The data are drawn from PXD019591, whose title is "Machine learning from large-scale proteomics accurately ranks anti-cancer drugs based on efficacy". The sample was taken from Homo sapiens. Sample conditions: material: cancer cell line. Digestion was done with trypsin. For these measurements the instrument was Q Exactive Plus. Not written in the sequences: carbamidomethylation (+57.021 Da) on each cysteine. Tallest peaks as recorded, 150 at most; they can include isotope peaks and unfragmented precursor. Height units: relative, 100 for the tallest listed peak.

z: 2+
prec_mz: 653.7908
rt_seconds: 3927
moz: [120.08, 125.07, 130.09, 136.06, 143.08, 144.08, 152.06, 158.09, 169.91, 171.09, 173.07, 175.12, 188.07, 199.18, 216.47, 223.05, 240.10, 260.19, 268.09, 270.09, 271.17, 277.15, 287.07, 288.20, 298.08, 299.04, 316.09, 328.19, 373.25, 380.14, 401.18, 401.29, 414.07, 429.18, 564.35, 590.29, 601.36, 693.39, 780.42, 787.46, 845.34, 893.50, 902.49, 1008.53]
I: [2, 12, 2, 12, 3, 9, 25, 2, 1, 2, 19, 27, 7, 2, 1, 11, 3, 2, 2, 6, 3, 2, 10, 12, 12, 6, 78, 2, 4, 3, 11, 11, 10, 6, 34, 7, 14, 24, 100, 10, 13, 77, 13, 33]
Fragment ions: 158.09: y(1)-17, 175.12: y(1), 271.17: y(2)-17, 277.15: int YI, 288.20: y(2), 299.04: b(2), 316.09: b(3)-98, 380.14: int SEY, 401.29: y(3), 414.07: b(3), 429.18: b(4)-98, 564.35: y(4), 693.39: y(5), 780.42: y(6), 893.50: y(7), 1008.53: y(8)
Top candidate: S(+79.97)MDLSEYIIR
Probability correct: 99%
Monoisotopic mass: 1305.5676 Da | Mass error: -0.4 ppm | Backbone bonds with an ion: 8 of 9 | Protein: RNA cytidine acetyltransferase (NAT10, Q9H0A0) | Protein positions: 957-966 | Observed mass: 1305.567 Da | Residues whose order the peaks leave open: S1-M2